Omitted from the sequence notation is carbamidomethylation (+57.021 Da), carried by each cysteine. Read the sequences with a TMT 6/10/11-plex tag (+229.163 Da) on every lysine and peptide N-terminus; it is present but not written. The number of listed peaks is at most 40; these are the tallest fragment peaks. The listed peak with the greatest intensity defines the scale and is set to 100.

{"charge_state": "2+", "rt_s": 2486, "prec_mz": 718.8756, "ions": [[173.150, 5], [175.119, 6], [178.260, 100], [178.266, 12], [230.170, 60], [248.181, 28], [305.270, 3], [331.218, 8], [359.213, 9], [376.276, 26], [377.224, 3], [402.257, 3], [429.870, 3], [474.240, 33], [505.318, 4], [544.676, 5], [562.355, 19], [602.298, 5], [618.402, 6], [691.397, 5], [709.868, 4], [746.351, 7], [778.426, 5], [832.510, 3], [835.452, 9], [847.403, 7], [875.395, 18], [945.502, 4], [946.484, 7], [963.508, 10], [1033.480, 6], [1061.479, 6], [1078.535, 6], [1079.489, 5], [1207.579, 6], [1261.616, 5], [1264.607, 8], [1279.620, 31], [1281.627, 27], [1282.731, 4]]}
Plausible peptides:
1. EDQGSEWK, 99%
PTMs: only the fixed ones
Elemental formula: C57[13C]8H99N13[15N]2O21
Bonds covered: 7 of 7
Protein match: Neuropilin (Nrp2, A0A8C2LGC6)
Organism: Cricetulus griseus
Matched peaks: intact tag 230.170, a(1) 331.218, b(1) 359.213, y(1) 376.276, b(2) 474.240, y(2) 562.355, b(3) 602.298, y(3) 691.397, precursor-H2O(2+) 709.868, b(5) 746.351, y(4) 778.426, y(5) 835.452, a(6) 847.403, b(6) 875.395, y(6)-H2O 945.502, y(6)-NH3 946.484, y(6) 963.508, a(7) 1033.480, b(7) 1061.479, y(7) 1078.535

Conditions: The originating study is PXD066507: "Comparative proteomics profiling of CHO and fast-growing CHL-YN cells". Sample species: Cricetulus griseus. Conditions of this sample: tmt channels: CHO-K1-IgG cells, CHL-YN-IgG cells, lung tissue (triplicates); fraction: 23. Cleavage enzyme: trypsin. Tandem mass spectra were obtained on Orbitrap Fusion Lumos by means of HCD fragmentation.